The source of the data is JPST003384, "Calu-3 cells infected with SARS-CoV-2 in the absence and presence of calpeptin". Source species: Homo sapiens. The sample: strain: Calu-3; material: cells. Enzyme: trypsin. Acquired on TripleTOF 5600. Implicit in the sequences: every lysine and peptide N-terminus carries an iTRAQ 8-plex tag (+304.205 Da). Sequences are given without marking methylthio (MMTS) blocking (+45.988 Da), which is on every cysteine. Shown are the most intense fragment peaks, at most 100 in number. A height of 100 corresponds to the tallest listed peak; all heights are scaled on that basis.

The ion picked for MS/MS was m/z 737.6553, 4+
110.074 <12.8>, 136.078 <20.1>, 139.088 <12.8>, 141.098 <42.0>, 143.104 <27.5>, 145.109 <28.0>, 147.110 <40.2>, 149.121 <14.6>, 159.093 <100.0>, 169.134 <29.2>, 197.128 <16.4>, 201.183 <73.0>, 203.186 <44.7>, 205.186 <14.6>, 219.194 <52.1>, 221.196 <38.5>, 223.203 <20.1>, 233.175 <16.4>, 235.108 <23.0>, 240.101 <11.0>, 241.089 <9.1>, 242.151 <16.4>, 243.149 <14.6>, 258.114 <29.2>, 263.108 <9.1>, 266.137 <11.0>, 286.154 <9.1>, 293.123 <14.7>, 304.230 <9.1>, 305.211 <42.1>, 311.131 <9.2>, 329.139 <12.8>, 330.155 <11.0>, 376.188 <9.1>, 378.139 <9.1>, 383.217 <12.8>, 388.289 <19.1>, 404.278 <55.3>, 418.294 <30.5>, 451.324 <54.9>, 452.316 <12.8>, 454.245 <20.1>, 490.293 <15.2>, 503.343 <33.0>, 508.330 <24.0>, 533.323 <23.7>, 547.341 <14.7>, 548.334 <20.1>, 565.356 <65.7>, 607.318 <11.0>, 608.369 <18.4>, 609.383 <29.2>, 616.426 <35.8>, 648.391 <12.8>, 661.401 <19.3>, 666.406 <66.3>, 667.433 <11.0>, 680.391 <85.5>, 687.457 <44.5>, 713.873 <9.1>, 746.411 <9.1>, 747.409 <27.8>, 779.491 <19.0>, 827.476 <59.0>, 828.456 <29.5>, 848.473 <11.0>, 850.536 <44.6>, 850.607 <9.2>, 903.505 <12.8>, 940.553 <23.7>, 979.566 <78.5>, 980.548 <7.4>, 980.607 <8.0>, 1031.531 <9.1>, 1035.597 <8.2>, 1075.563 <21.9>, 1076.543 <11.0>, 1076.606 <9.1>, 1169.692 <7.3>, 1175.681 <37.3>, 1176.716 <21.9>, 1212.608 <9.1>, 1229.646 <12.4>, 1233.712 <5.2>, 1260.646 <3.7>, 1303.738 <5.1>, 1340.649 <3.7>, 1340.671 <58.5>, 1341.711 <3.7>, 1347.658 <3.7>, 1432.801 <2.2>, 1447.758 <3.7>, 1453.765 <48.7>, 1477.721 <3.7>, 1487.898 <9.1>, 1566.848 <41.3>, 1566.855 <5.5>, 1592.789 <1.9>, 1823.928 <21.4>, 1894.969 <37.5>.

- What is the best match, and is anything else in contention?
  IDQLEGDHQLIQEALIFDNK
Confidence: 0.99

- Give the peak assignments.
  - 110.074: Imm-H
- 305.211: intact tag
- 376.188: IFD internal
- 418.294: b1
- 451.324: y1
- 533.323: b2
- 548.334: y2-NH3
- 565.356: y2
- 680.391: y3
- 903.505: b5
- 940.553: y5
- 1035.597: y6-H2O
- 1075.563: b7
- 1212.608: b8
- 1340.671: b9
- 1453.765: b10
- 1566.848: b11
- 1823.928: b13
- 1894.969: b14

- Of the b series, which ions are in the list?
  b1, b2, b5, b7, b8, b9, b10, b11, b13 and b14.

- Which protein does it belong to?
  Alpha-actinin-1 (ACTN1, P12814), residues 685 to 704.